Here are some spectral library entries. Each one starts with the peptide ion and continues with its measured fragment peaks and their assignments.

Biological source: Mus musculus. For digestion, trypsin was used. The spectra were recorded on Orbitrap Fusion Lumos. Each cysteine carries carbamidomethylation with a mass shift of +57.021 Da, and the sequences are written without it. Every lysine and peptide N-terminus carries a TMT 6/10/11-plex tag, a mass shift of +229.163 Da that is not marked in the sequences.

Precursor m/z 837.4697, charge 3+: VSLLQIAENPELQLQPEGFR
120.081 28 imm. F
136.076 31
136.522 10
155.290 8
159.092 32
167.003 9
173.150 12
175.119 34 y1
180.704 10
188.936 9
195.985 10
197.129 29
199.108 15
201.088 13
212.103 12
217.039 8
227.103 43
230.171 100 tag ion
248.181 26
301.244 20 a1
307.093 13
310.327 9
321.724 16
329.239 11 b1
343.255 14
376.277 48
416.272 15 b2
473.329 27
501.360 11 a3
529.356 51 b3
553.391 14
605.305 35 y5
642.440 59 b4
676.058 9
681.966 11
721.372 15
733.362 11 y6
742.504 17 a5
770.499 81 b5
846.449 12 y7
883.584 12 b6
955.621 13
975.512 16
1022.615 12
1313.692 10 y11
1314.692 18
1315.688 19
Est. probability: 99%

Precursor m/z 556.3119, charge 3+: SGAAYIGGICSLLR
120.081 6
133.043 5 imm. C(cam)
136.076 50 imm. Y
143.118 6 int. IG-CO
158.093 3 y1-NH3
159.077 3
171.113 5 int. IG
175.119 19 y1
181.061 6
187.072 7
199.072 6
221.056 4
228.135 4 int. IGG
230.171 21 tag ion
238.083 5
248.071 4 int. CS
248.181 5
256.093 17
271.177 5 y2-NH3
288.204 5 y2
315.260 5
317.203 3 b1
334.750 2
343.145 6 int. ICS-H2O
343.255 22
361.155 6 int. ICS
374.225 5 b2
376.277 5
401.288 4 y3
410.241 2
414.329 3
415.332 6
417.267 9 a3
435.777 3
442.324 33
445.262 36 b3
462.260 4
484.346 3
488.304 13 a4
488.323 6 y4
515.296 3
516.299 100 b4
527.413 3
640.498 3
648.351 35 y5
650.399 3
651.368 28 a5
668.493 49
678.361 3
679.363 65 b5
725.514 32
761.435 4 y6
792.447 6 b6
818.457 16 y7
826.562 4
849.468 6 b7
854.557 25
875.479 63 y8
906.490 9 b8
913.593 2
923.578 27
941.588 16
988.562 5 y9
994.617 3
Est. probability: 99%

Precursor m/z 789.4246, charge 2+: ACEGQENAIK
159.133 3
173.150 5
175.119 8
175.157 2
176.160 4
186.088 6 int. GQ
186.153 3
188.160 8
226.119 3
230.171 100 tag ion
248.181 4
272.172 2
273.213 16 a1
290.081 3 int. CE
297.120 3 int. EGQ-H2O
301.208 22 b1
315.130 3 int. EGQ
331.255 4
347.102 2 int. CEG
365.239 3
370.229 3
374.224 2
376.277 45 y1
393.234 4
433.244 8 a2
461.239 13 b2
489.361 13 y2
544.293 2
560.398 9 y3
562.287 15 a3
590.282 16 b3
647.303 11 b4
657.415 3 y4-NH3
661.356 15
664.330 5
674.440 10 y4
725.350 3
730.360 4
747.367 7 a5
762.403 3
772.431 3
775.362 14 b5
785.472 2 y5-H2O
787.381 7
803.484 6 y5
876.410 6 a6
904.405 13 b6
931.540 2 y6
988.565 5 y7
990.451 4 a7
996.523 3
1018.448 20 b7
1061.491 8 a8
1089.484 13 b8
1117.605 2 y8
1202.569 5 b9
1277.641 3 y9
1402.695 2
1404.687 2
1405.703 3
1407.698 2
1419.721 3
1420.711 9
1422.719 11
Est. probability: 99%

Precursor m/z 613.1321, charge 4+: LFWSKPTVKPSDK
120.081 8 imm. F
173.129 4
173.150 4
176.160 5
188.160 6
230.171 100 tag ion
248.181 27
315.260 29 a1
329.239 4
333.179 4
343.255 35 b1
359.214 5
376.277 25 y1
426.292 10
430.730 5
473.329 4
489.271 4
490.324 11 b2
505.320 15
512.341 4
516.828 4 y5++
540.336 12
546.292 6
546.853 6
554.652 4
560.851 9 b5++
578.336 3 y3
592.003 6
592.377 4 b9+++
596.361 3
633.325 5
654.069 3 y11+++
655.436 5 int. KPTV
659.901 4 b7++
665.351 35
665.413 13 y8++
675.389 31 y4
692.418 5
698.421 3
703.091 4 y12+++
703.425 8 y12+++ isotope
719.373 4
740.786 4
741.120 6
747.368 42
763.436 4 b4
764.463 7
764.799 22
778.437 6
780.462 4
809.501 4
810.002 5
832.457 6
860.452 20
865.466 13
973.537 3
1042.557 9
1067.632 9
1068.631 10
1070.641 8
1172.688 4
1175.700 4
1329.818 3 y8
1330.819 4 y8 isotope
Est. probability: 99%

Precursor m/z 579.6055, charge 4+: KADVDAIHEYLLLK
120.081 19
136.076 13 imm. Y
169.133 5
175.119 4
176.160 6
188.160 5
230.170 66 tag ion
248.181 48
267.109 6 int. HE
289.119 4
315.260 8
343.255 13
376.276 87 y1
387.250 10 b3++
430.924 5
436.784 4 b4++
436.928 13 b8+++
437.261 14 b8+++ isotope
447.313 9
456.338 9
463.308 6
472.205 4
475.344 23
479.942 32 b9+++
488.965 5
489.360 42 y2
493.798 5
494.298 72 b5++
515.818 7
524.964 5
527.378 6
529.817 100 b6++
534.633 10
545.810 4
572.361 14
585.381 13
586.359 67 b7++
590.319 7
602.445 29 y3
642.405 8
643.864 5
655.389 9
684.450 6
703.455 5
715.529 14 y4
719.408 7 b9++
730.406 8
744.404 4
773.494 4 b3
783.517 6
816.539 11
832.454 5
844.462 6
879.591 5
913.482 6
931.497 8
987.591 8 b5
1000.661 6
1001.661 9
1003.671 8
1058.627 12 b6
1144.548 4
1171.707 8 b7
1509.171 4
Est. probability: 99%

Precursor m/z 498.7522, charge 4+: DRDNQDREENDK
157.126 15
230.171 100 tag ion
251.153 14 b2++
260.159 12
272.674 22
278.651 9
308.667 40 b3++
313.245 13
345.198 28 b1
357.175 9 b4-NH3++
362.225 16
365.689 15 b4++
376.277 99 y1
377.191 11 b7+++
410.873 20
415.720 17
429.718 15 b5++
438.231 11
451.239 13
453.887 24
459.277 9
463.219 9 b9+++
478.719 10 b6-NH3++
484.273 14 b2-NH3
487.232 88 b6++
491.304 48 y2
495.745 22
501.563 10
507.237 11
510.271 28 y6++
515.581 11
535.266 10
539.576 39 b11+++
542.771 20
544.271 18
545.580 55
549.936 13 y11+++
556.769 42 b7-NH3++
567.784 16 y7++
582.604 10
588.278 15
588.320 21
599.300 22 b3-NH3
605.347 31 y3
606.283 11
607.291 39
611.957 20
612.290 37
616.323 15 b3
621.290 36 b8-NH3++
623.300 10 y8-NH3++
631.814 10 y8++
644.265 9
671.814 18
685.812 26 b9-NH3++
688.835 15 y9++
694.325 9 b9++
713.344 9 b4-NH3
734.390 11 y4
742.834 12 b10-NH3++
746.349 8 y10++
800.348 14 b11-NH3++
808.860 14 b11++
973.457 9 b6
Est. probability: 99%